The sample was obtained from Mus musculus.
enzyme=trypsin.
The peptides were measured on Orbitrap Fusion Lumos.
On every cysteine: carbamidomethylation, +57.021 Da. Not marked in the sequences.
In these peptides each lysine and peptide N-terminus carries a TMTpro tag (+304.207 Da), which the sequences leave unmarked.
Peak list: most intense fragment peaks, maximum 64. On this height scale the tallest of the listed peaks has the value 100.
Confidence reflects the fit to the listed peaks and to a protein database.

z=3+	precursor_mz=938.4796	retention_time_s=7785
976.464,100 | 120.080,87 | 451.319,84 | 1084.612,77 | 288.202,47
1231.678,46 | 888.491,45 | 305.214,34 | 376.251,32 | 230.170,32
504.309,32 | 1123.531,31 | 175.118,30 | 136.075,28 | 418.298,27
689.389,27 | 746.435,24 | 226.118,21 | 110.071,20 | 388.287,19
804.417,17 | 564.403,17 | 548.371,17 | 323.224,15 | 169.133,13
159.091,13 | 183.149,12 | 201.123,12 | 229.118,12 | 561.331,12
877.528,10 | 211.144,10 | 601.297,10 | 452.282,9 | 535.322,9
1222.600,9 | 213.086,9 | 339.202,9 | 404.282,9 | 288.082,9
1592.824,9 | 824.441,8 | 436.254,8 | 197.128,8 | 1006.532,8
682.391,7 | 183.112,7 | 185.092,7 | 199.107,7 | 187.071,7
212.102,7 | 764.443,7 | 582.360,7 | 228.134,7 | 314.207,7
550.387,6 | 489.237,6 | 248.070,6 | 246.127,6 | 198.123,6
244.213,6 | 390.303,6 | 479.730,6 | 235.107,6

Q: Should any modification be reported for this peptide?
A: The answer is no.

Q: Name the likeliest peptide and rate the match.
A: AQGQDGDFVSCIFPVPQLFDLR (prob. 99%)

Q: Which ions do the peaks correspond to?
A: 120.080 (imm. F), 169.133 (int(PV-28)), 175.118 (y1), 197.128 (int(PV)), 198.123 (int(PQ-28)), 201.123 (int(DL-28)), 226.118 (int(PQ)), 229.118 (int(DL)), 248.070 (int(SC)), 288.082 (int(DGD)), 288.202 (y2), 305.214 (cleaved tag), 339.202 (int(PQL)), 376.251 (b1), 504.309 (b2), 535.322 (int(PVPQL)), 561.331 (b3), 601.297 (int(PQLFD)), 682.391 (int(PVPQLF)), 689.389 (b4), 804.417 (b5), 888.491 (y7), 976.464 (b7), 1084.612 (y9), 1123.531 (b8), 1222.600 (b9), 1231.678 (y10)

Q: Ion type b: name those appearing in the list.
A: b1, b2, b3, b4, b5, b7, b8 and b9.

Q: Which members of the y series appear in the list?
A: y1, y2, y7, y9 and y10.